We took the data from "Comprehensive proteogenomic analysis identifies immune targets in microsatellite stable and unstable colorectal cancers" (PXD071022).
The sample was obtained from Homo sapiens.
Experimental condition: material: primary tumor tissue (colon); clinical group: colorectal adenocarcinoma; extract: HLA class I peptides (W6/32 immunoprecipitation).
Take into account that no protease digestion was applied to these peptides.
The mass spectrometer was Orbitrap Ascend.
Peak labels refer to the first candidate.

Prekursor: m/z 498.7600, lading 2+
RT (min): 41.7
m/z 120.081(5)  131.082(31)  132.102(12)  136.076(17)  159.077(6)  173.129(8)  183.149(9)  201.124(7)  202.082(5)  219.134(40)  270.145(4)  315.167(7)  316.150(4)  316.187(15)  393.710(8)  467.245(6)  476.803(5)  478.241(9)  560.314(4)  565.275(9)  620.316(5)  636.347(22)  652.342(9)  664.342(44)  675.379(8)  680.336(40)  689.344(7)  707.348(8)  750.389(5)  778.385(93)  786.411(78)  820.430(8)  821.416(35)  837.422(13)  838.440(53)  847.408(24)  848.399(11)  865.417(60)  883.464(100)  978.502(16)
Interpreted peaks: 778.39 = b(7); 865.42 = b(8); 838.44 = y(7); 664.34 = b(6); 219.13 = y(2); 821.42 = y(7)-NH3; 131.08 = a(2); 847.41 = b(8)-H2O; 636.35 = a(6); 136.08 = Y immonium; 837.42 = a(8); 132.10 = y(1); 565.28 = b(5); 478.24 = b(4); 675.38 = y(6); 820.43 = y(7)-H2O; 201.12 = y(2)-H2O; 315.17 = y(3)-H2O; 159.08 = b(2); 202.08 = int. NS; 750.39 = a(7); 316.15 = y(3)-NH3
Interpretation: SAYRSVNSL
Posterior probability: 0.99
Other contenders: none found
Mods: none | Calculated mass: 995.5036 Da | Error: +1.8 ppm | Bonds covered: 7 of 8 | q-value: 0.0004 | Observed mass: 995.505 Da | Order not fixed by the main ion series: S1-A2